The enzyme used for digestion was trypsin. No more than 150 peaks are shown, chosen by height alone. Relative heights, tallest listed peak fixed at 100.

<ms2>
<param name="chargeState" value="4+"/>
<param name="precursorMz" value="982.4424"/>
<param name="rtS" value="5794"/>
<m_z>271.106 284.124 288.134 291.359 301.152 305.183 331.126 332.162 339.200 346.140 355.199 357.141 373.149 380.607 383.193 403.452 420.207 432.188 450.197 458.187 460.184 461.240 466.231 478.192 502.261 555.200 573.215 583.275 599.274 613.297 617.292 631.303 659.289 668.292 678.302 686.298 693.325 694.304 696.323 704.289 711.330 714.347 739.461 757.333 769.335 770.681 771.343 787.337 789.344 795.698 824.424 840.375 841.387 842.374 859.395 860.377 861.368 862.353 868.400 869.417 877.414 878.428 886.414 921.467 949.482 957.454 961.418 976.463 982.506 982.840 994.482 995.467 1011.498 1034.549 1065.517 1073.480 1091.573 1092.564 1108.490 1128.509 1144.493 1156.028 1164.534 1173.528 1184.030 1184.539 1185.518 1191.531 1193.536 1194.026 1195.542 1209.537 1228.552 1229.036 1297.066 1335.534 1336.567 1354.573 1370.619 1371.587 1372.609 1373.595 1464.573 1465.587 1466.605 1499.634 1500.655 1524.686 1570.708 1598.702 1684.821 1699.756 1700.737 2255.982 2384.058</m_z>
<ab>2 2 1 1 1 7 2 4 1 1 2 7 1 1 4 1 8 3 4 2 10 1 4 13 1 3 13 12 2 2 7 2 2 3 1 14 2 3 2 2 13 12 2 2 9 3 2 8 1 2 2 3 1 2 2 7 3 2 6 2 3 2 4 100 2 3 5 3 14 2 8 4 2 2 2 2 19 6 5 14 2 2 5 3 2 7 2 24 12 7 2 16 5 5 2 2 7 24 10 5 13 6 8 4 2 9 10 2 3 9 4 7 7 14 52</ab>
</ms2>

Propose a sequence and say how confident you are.
AGDSFPEGVTFTYVAPSGDTDLTVC(gsh)GLPIQYDASK
Confidence in the match: 90%

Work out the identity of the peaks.
| m/z | ion |
|---|---|
| 921.47 | y8 |
| 1191.53 | b12-H2O |
| 1354.57 | b13-H2O |
| 1091.57 | y10 |
| 1209.54 | b12 |
| 1372.61 | b13 |
| 711.33 | y6 |
| 573.22 | int(PSGDTD) |
| 478.19 | b5 |
| 583.28 | y5 |
| 460.18 | b5-H2O |
| 1598.70 | y12 |
| 1499.63 | y11 |
| 420.21 | y4 |
| 357.14 | int(PSGD) |
| 860.38 | b9 |
| 1184.54 | y20-NH3 2+ |
| 1699.76 | y13 |
| 305.18 | y3 |
| 617.29 | int(PIQYD) |
| 961.42 | b10 |
| 1228.55 | y21 2+ |
| 1108.49 | b11 |
| 450.20 | a5 |
| 383.19 | int(PEGV) |
| 332.16 | int(SFP) |
| 694.30 | y6-NH3 |
| 1144.49 | y19 2+ |
| 355.20 | int(VAPS) |
| 331.13 | b4 |
| 1184.03 | y20-H2O 2+ |
| 693.33 | y6-H2O |
| 842.37 | b9-H2O |
| 284.12 | int(PEG) |
| 1524.69 | b15-H2O |
| 704.29 | b7 |
| 824.42 | y7 |
| 1034.55 | y9 |
| 458.19 | int(PSGDT) |
| 339.20 | int(PIQ) |
| 461.24 | y8 2+ |

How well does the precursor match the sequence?
The calculated m/z is 982.4460, so the error is -3.7 ppm.

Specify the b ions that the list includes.
b4, b5, b7, b9, b10, b11, b12 and b13.